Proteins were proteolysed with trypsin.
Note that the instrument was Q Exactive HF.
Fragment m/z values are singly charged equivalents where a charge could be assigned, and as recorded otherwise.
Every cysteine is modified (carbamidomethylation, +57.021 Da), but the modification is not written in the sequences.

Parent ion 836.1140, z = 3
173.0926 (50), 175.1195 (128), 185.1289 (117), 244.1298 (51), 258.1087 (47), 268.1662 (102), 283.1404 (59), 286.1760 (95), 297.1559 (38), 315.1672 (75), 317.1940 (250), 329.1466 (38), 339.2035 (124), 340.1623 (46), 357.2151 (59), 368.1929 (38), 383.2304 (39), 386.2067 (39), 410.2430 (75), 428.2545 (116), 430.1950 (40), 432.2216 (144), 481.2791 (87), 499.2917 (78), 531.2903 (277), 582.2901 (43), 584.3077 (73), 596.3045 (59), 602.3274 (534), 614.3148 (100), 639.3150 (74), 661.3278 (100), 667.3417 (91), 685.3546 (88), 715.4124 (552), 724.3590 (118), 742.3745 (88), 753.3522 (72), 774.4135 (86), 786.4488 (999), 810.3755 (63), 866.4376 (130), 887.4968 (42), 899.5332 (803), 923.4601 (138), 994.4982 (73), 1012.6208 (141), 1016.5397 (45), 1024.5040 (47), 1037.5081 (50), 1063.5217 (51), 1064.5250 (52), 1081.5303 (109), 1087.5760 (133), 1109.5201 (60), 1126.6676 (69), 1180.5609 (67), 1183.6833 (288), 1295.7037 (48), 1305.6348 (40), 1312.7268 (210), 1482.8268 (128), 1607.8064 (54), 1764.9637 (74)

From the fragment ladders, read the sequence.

The 3+ precursor ion, m/z 836.1140, has neutral mass 2505.320 Da.

In the y series, reading runs from the C-terminus and begins at water plus a proton (19.018):
y1 175.1195: +156.1017 = R
y3 317.1940: +142.0745 = maybe A + A
y4 432.2216: +115.0276 = D
y5 531.2903: +99.0687 = V
y6 602.3274: +71.0371 = A
y7 715.4124: +113.0850 = L/I
y8 786.4488: +71.0364 = A
y9 899.5332: +113.0844 = L/I
y10 1012.6208: +113.0876 = L/I
y11 1126.6676: +114.0468 = N
y12 1183.6833: +57.0157 = G
y13 1312.7268: +129.0435 = E
y15 1482.8268: +170.1000 = possibly A + V, or G + L/I (order not shown)
y ion 1764.9637: +282.1369 = an open gap
From the end of the y ladder to the whole peptide (MH+): 741.36 = an open gap

b series, reading in from the N-terminus, initial value a proton (1.007):
b2 185.1289: +184.1216 = possibly A + L/I (order not shown)
b3 286.1760: +101.0471 = T
b4 357.2151: +71.0391 = A
b5 428.2545: +71.0394 = A
b6 499.2917: +71.0372 = A
b7 614.3148: +115.0231 = D
b8 685.3546: +71.0398 = A
b9 742.3745: +57.0199 = G
b ion 1024.5040: +282.1295 = an open gap
b ion 1081.5303: +57.0263 = G
b ion 1607.8064: +526.2761 = an open gap

Between the cleavages of b 1081.5303 and y 1312.7268, by the precursor mass: 113.08 = L/I

Putting the steps together: [gap 184.1216]TAAADAG[gap 282.1295]GLEGNLLALAVD[gap 142.0745]R. This is not a full sequence. Leu and Ile weigh the same, so both are written L.

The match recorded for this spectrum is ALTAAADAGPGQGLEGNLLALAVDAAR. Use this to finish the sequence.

184.1216 = AL (calculated 184.121)
282.1295 = PGQ (calculated 282.133)
142.0745 = AA (calculated 142.074)
Total: 2505.319 Da calculated, 2505.320 Da from the precursor.

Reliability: high
Matched peaks: {"786.4488": "y8", "899.5332": "y9", "715.4124": "y7", "602.3274": "y6", "1183.6833": "y12", "531.2903": "y5", "317.1940": "y3", "1312.7268": "y13", "432.2216": "y4", "1012.6208": "y10", "1482.8268": "y15", "175.1195": "y1", "339.2035": "b4-H2O", "724.3590": "b9-H2O", "185.1289": "b2", "428.2545": "b5", "1081.5303": "b13", "268.1662": "b3-H2O", "614.3148": "b7", "286.1760": "b3", "667.3417": "b8-H2O", "685.3546": "b8", "742.3745": "b9", "481.2791": "b6-H2O", "499.2917": "b6", "315.1672": "int TAAA", "410.2430": "b5-H2O", "1764.9637": "y18", "1126.6676": "y11", "596.3045": "b7-H2O", "357.2151": "b4", "283.1404": "int PGQ", "1607.8064": "b18", "1064.5250": "b13-H2O 13C", "1063.5217": "b13-H2O", "244.1298": "int TAA", "173.0926": "int TA", "1295.7037": "y13-NH3", "1024.5040": "b12", "258.1087": "int AAD", "340.1623": "int GPGQ", "582.2901": "int PGQGLE", "329.1466": "int AAAD"}